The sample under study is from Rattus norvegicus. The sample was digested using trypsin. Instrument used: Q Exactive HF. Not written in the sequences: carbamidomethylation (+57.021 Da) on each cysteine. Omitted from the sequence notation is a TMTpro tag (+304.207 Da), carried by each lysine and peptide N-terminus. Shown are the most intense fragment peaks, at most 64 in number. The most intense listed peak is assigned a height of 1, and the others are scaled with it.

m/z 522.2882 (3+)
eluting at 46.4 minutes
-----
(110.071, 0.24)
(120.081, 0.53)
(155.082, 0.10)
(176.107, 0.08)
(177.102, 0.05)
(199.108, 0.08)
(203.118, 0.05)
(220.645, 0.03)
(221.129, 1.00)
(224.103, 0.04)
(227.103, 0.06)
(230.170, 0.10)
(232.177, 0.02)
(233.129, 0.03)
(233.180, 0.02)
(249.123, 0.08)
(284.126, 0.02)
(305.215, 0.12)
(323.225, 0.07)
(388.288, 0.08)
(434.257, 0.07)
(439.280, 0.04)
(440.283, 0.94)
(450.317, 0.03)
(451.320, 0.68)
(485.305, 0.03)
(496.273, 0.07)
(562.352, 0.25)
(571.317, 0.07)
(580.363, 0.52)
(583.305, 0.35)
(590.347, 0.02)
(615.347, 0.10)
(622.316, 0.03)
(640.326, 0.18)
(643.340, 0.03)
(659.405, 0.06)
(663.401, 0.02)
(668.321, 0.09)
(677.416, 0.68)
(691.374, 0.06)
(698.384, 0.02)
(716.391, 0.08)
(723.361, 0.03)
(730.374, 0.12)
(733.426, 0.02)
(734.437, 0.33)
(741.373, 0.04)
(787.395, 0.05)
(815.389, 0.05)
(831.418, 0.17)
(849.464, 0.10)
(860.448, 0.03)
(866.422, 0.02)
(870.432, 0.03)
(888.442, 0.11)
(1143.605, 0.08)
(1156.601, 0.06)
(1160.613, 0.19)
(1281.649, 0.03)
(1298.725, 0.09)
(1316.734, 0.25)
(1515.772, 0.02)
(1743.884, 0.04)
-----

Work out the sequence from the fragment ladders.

The precursor appears at m/z 522.2882 with charge 3+; its neutral mass is 1563.843 Da.

Series: y; read from: C-terminus; start: water plus a proton (19.018):
y1 451.320: +432.302 = K(+304.21)
y2 580.363: +129.043 = E
y3 677.416: +97.053 = P
y4 734.437: +57.021 = G
y5 849.464: +115.027 = D
The gap from the last y ion to the whole peptide (MH+) is 715.39, which corresponds to unidentified residues

b ions read from the N-terminal end; the starting point is a proton (1.007):
b? 716.391: +715.384 = unidentified residues
b? 831.418: +115.027 = D
b? 888.442: +57.024 = G
Subtracting water and the last b ion from MH+: 658.40 = unidentified residues

So far the sequence reads <gap 715.384>DGPEK, with masses in place of the unread parts.

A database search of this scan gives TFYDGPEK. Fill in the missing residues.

- (tmtpro)-TFY: calculated 715.387, observed 715.384
Calculated mass 1563.843 Da; observed 1563.843 Da.

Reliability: secure, 99%
Peak labels:
- 120.081: immonium F
- 284.126: internal GPE
- 305.215: whole tag
- 451.320: y1
- 562.352: y2-H2O
- 580.363: y2
- 659.405: y3-H2O
- 677.416: y3
- 698.384: b3-H2O
- 716.391: b3
- 734.437: y4
- 831.418: b4
- 849.464: y5
- 860.448: a5
- 870.432: b5-H2O
- 888.442: b5